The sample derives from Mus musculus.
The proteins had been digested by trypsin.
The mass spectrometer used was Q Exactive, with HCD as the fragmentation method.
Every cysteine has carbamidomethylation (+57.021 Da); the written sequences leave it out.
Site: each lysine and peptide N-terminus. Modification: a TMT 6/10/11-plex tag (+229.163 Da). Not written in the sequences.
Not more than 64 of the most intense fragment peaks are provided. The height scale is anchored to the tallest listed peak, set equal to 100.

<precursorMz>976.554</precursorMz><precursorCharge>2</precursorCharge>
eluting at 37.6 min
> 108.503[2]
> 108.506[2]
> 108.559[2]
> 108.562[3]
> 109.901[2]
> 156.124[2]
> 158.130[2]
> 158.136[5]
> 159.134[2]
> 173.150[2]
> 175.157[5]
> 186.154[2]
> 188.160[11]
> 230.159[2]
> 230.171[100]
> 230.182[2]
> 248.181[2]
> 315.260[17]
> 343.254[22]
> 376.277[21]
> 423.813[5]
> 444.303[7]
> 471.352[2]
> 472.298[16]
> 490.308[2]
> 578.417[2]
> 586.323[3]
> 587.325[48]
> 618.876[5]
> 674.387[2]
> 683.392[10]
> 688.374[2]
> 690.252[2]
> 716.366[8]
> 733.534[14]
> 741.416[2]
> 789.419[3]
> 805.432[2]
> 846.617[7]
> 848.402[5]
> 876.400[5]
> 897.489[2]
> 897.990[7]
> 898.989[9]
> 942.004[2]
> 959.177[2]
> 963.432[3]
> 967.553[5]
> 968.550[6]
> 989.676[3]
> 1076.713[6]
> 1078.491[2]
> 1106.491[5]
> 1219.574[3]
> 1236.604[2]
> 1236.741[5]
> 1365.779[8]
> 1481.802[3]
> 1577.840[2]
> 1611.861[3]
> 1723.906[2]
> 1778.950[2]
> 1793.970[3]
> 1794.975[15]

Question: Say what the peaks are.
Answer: 230.171 whole tag; 587.325 b3; 343.254 b1; 376.277 y1; 315.260 a1; 472.298 b2; 733.534 y2; 683.392 y7 2+; 716.366 b4; 1365.779 y7; 846.617 y3; 444.303 a2; 1076.713 y5; 618.876 y6 2+; 967.553 precursor-H2O 2+; 1236.741 y6; 1106.491 b7; 848.402 a5; 876.400 b5; 1219.574 b8; 688.374 a4; 805.432 y9 2+; 1078.491 a7; 674.387 y7-H2O 2+; 471.352 int LK

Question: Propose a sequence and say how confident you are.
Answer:
1. LEDECTELKK (99%)

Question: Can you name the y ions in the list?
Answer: y1, y2, y3, y5, y6, y7 and y9.

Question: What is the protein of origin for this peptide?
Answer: Myosin-7B (Myh7b, A2AQP0), residues 950 to 959.

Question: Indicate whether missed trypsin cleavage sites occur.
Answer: Yes: after K9 (1 in all).